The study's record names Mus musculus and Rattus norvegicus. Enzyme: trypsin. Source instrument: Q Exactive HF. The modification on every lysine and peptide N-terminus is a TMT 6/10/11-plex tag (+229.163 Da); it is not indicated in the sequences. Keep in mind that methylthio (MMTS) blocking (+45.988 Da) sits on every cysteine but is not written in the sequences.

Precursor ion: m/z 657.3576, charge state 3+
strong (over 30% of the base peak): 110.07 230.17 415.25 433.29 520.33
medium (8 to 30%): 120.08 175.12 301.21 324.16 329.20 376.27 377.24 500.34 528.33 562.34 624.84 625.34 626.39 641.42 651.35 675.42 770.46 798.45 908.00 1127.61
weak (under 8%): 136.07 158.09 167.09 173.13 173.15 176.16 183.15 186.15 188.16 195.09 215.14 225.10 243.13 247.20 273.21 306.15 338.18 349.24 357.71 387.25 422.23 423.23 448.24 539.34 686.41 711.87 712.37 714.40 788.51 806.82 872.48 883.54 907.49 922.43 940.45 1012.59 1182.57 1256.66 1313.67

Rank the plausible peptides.
ANLIELEDEGHSGK (99%)

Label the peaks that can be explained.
{"230.17": "cleaved tag", "433.29": "y2", "110.07": "immonium H", "520.33": "y3", "415.25": "b2", "376.27": "y1", "528.33": "b3", "770.46": "b5", "641.42": "b4", "500.34": "a3", "301.21": "b1", "651.35": "precursor-H2O^3", "1127.61": "b8", "329.20": "y4^2", "243.13": "internal IE", "215.14": "internal IE-CO", "225.10": "internal HS", "1313.67": "b10", "714.40": "y5", "273.21": "a1", "387.25": "a2", "1256.66": "b9", "167.09": "internal GH-CO", "195.09": "internal GH", "883.54": "b6", "422.23": "y6^2", "357.71": "y5^2"}

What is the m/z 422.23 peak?
m/z 422.23 is labelled y6^2, which refers to the last 6 residues (EGHSGK), charge 2+.